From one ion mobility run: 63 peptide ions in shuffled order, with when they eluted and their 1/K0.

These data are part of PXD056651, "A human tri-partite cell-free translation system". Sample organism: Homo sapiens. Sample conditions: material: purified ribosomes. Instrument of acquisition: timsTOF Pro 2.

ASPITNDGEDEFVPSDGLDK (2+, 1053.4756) RT 68.3 min; 1/K0 = 1.153
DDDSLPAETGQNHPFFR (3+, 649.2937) RT 59.7 min; 1/K0 = 0.872
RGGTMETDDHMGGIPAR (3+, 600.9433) RT 28.3 min; 1/K0 = 0.838
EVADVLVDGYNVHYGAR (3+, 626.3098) RT 67.4 min; 1/K0 = 0.937
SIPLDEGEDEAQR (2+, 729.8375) RT 39.7 min; 1/K0 = 0.974
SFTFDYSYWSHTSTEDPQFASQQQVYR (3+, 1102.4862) RT 86.2 min; 1/K0 = 1.107
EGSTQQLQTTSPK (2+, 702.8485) RT 18.5 min; 1/K0 = 0.962
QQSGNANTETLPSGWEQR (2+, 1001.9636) RT 49.1 min; 1/K0 = 1.117
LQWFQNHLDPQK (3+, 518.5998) RT 59.2 min; 1/K0 = 0.823
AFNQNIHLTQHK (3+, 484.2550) RT 24.5 min; 1/K0 = 0.756
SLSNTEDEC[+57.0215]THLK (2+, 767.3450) RT 20.7 min; 1/K0 = 1.026
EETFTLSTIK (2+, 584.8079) RT 62.1 min; 1/K0 = 0.888
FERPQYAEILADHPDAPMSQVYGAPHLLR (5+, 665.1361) RT 81.7 min; 1/K0 = 0.984
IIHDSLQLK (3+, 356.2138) RT 35.9 min; 1/K0 = 0.697
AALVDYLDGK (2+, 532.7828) RT 66.9 min; 1/K0 = 0.857
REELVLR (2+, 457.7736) RT 26.2 min; 1/K0 = 0.796
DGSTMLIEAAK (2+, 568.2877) RT 54.4 min; 1/K0 = 0.889
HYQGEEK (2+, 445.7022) RT 1.8 min; 1/K0 = 0.788
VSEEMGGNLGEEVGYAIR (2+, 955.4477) RT 73.6 min; 1/K0 = 1.107
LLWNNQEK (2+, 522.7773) RT 42.4 min; 1/K0 = 0.869
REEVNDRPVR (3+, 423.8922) RT 9.3 min; 1/K0 = 0.748
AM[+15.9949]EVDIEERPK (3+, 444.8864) RT 24.5 min; 1/K0 = 0.752
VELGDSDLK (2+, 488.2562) RT 36.9 min; 1/K0 = 0.823
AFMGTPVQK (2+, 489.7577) RT 36.8 min; 1/K0 = 0.819
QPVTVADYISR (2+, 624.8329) RT 58.5 min; 1/K0 = 0.935
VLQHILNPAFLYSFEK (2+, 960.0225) RT 95.0 min; 1/K0 = 1.179
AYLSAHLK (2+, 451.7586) RT 26.8 min; 1/K0 = 0.822
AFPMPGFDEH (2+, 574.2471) RT 74.7 min; 1/K0 = 0.873
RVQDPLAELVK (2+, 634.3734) RT 64.5 min; 1/K0 = 0.950
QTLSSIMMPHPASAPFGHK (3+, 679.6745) RT 65.3 min; 1/K0 = 0.906
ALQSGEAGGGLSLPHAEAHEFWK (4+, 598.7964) RT 66.9 min; 1/K0 = 0.911
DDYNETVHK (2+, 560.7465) RT 11.7 min; 1/K0 = 0.846
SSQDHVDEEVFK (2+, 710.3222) RT 31.2 min; 1/K0 = 0.981
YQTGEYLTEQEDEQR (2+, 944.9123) RT 40.0 min; 1/K0 = 1.063
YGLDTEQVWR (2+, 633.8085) RT 63.4 min; 1/K0 = 0.906
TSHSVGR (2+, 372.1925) RT 2.1 min; 1/K0 = 0.722
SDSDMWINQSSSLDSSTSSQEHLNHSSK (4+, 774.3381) RT 49.4 min; 1/K0 = 0.960
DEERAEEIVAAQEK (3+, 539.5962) RT 35.6 min; 1/K0 = 0.822
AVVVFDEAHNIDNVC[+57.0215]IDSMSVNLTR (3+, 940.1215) RT 91.6 min; 1/K0 = 1.130
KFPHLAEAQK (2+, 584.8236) RT 20.8 min; 1/K0 = 0.896
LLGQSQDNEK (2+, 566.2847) RT 16.7 min; 1/K0 = 0.875
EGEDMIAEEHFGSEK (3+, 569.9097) RT 45.0 min; 1/K0 = 0.854
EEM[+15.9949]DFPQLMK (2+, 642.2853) RT 62.5 min; 1/K0 = 0.958
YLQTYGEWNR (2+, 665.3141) RT 49.9 min; 1/K0 = 0.946
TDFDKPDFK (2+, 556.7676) RT 34.1 min; 1/K0 = 0.859
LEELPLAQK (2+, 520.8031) RT 53.6 min; 1/K0 = 0.824
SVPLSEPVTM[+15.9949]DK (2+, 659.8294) RT 43.0 min; 1/K0 = 0.937
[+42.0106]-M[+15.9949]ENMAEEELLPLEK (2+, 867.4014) RT 93.5 min; 1/K0 = 1.116
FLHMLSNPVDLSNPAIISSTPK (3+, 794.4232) RT 90.9 min; 1/K0 = 0.927
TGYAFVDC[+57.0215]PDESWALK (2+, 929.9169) RT 82.3 min; 1/K0 = 1.115
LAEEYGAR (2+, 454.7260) RT 18.9 min; 1/K0 = 0.793
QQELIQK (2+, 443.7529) RT 18.4 min; 1/K0 = 0.792
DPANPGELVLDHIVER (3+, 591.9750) RT 87.8 min; 1/K0 = 0.873
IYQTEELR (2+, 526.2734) RT 29.7 min; 1/K0 = 0.854
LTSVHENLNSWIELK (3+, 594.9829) RT 74.0 min; 1/K0 = 0.833
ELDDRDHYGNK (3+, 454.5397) RT 10.1 min; 1/K0 = 0.722
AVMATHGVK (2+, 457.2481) RT 11.4 min; 1/K0 = 0.810
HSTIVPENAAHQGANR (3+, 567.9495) RT 16.0 min; 1/K0 = 0.857
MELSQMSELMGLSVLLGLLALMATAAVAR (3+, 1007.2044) RT 109.3 min; 1/K0 = 1.257
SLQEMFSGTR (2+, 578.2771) RT 55.7 min; 1/K0 = 0.863
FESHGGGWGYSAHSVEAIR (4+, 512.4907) RT 46.7 min; 1/K0 = 0.863
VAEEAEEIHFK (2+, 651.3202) RT 38.3 min; 1/K0 = 0.959
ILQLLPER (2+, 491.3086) RT 69.2 min; 1/K0 = 0.834